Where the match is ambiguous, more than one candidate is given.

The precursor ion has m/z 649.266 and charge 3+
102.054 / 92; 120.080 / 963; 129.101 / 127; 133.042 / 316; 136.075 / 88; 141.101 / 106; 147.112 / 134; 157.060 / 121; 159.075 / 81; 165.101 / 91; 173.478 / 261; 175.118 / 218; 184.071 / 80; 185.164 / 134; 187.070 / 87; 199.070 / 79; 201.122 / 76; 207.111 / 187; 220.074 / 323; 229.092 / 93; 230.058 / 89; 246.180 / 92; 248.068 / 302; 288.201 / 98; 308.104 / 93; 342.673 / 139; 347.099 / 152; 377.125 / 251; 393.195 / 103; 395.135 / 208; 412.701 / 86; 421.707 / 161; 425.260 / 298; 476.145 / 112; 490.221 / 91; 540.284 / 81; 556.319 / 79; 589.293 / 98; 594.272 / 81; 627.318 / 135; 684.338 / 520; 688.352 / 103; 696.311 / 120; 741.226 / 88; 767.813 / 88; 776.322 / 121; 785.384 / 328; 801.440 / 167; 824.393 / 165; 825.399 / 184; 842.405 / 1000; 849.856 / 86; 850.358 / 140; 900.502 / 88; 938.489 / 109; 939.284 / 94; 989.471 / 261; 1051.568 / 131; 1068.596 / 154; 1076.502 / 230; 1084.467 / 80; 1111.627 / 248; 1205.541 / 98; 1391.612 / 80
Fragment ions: immonium E 102.054; immonium F 120.080; a1 133.042; internal-GT 159.075; y1 175.118; internal-GE 187.070; a2 220.074; b2-18 230.058; b2 248.068; y2 288.201; internal-FC[Carbamidomethyl] 308.104; y6^2 342.673; internal-C[Carbamidomethyl]GE 347.099; b3-18 377.125; y7^2 393.195; b3 395.135; y8-18^2 412.701; y8^2 421.707; y3 425.260; internal-C[Carbamidomethyl]GEE 476.145; y4 540.284; y11-18^2 594.272; y5 627.318; y6 684.338; y13^2 696.311; b6 741.226; y14-17^2 767.813; y14^2 776.322; y7 785.384; y8-18 824.393; y8 842.405; y15^2 849.856; y15^2 13C 850.358; b8-18 939.284; y9 989.471; y10 1076.502; y11 1205.541; y13 1391.612
Peptide call: C[Carbamidomethyl]SFC[Carbamidomethyl]GEESFGTGSDHIR, probability 99%
Matched intensity: 71%
Backbone bonds with an ion: 14 of 16
Protein match: Phosphoglucomutase 5 (ROHU_026254, A0A498MBC1)
Location: 375-391
Organism: Labeo rohita
Residues whose order the peaks leave open: C1-S2, G5-E6

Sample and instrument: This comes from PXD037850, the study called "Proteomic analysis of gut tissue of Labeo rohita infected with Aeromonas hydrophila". In terms of species, the sample is from Labeo rohita. The protease used was trypsin. Spectra were acquired by HCD fragmentation; the instrument was Orbitrap Fusion.